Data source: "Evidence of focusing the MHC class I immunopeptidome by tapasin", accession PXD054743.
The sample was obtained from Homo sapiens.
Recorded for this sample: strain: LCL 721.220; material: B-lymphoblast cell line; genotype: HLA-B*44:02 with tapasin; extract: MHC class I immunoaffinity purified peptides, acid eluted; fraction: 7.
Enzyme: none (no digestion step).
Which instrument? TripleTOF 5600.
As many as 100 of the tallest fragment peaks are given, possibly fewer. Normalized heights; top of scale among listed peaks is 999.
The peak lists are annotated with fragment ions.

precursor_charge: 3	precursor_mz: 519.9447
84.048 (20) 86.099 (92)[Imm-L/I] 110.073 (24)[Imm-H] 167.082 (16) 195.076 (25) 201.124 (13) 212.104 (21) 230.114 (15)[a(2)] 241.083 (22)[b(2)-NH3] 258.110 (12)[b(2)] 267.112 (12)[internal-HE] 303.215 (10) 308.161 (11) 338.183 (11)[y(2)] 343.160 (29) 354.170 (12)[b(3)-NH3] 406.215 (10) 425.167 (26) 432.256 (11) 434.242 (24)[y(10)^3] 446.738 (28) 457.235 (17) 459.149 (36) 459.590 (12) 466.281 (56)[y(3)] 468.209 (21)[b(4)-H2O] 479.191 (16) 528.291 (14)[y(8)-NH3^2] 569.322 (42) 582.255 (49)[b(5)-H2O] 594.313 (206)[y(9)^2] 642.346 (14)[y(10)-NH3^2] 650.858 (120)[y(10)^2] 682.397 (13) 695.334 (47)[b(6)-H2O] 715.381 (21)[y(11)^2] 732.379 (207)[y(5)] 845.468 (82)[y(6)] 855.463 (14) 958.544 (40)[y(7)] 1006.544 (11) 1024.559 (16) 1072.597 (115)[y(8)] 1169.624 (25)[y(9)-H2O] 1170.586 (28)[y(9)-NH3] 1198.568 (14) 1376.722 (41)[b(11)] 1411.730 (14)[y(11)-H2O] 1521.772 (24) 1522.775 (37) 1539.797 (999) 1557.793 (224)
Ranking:
#1 QELDNLLHEKRY (confidence 0.99)
Chemical formula: C68H108N20O22
Calculated monoisotopic mass: 1556.7947 Da
Precursor error: +11.3 ppm
Source protein: Transducin beta-like protein 3 (TBL3, Q12788)
Species: Homo sapiens
Measured neutral mass: 1556.812 Da
Stretches of unproven order: H8-E9